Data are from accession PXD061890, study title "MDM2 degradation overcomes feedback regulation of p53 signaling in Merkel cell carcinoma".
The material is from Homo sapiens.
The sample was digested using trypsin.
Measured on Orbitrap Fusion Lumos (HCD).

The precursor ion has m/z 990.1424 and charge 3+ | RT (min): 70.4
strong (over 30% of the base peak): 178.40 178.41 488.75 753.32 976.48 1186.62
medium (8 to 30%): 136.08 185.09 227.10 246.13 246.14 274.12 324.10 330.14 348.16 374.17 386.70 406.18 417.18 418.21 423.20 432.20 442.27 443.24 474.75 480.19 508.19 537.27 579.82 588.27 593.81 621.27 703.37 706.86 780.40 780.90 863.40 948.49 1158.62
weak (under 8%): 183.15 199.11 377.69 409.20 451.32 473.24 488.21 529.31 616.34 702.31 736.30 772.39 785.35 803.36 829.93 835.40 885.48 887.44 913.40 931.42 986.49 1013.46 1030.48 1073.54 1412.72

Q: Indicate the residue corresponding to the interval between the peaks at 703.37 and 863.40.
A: Between the peaks lies a gap of 160.03, matching cysteine (C) with carbamidomethylation, for which the residue mass is 160.03.

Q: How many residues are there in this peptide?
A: It contains 23 residues.

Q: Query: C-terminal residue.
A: Asparagine, symbol N.

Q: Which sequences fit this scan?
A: [TMTpro]-HSSSC[Carbamidomethyl]LPLPEFVDNTQVPSYC[Carbamidomethyl]LN - very strong, 99%

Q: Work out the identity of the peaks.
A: [(976.48, "b6"), (1186.62, "b8"), (753.32, "y6"), (488.75, "b6^2"), (432.20, "b5^2"), (863.40, "b5"), (537.27, "b7^2"), (374.17, "PEF internal"), (508.19, "PSYC[Carbamidomethyl] internal"), (246.13, "C[Carbamidomethyl]L-CO internal"), (588.27, "PEFVD internal"), (948.49, "a6"), (1158.62, "a8"), (136.08, "imm. Y"), (330.14, "PSY-H2O internal"), (442.27, "b1"), (706.86, "b10^2"), (227.10, "PE internal"), (593.81, "b8^2"), (274.12, "C[Carbamidomethyl]L internal"), (621.27, "PSYC[Carbamidomethyl]L internal"), (780.90, "b11^2+i"), (406.18, "y3"), (324.10, "YC[Carbamidomethyl] internal"), (348.16, "PSY internal"), (423.20, "b5-H2O^2"), (780.40, "b11^2"), (246.14, "y2"), (185.09, "PS internal"), (703.37, "b4"), (702.31, "PEFVDN internal"), (736.30, "y6-NH3"), (473.24, "PEFV internal"), (1073.54, "b7"), (1412.72, "b10"), (835.40, "a5"), (529.31, "b2"), (616.34, "b3"), (887.44, "b13^2"), (829.93, "b12^2"), (199.11, "PE-CO internal")]

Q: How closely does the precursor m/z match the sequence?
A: Calc. m/z 990.1429, error -0.5 ppm.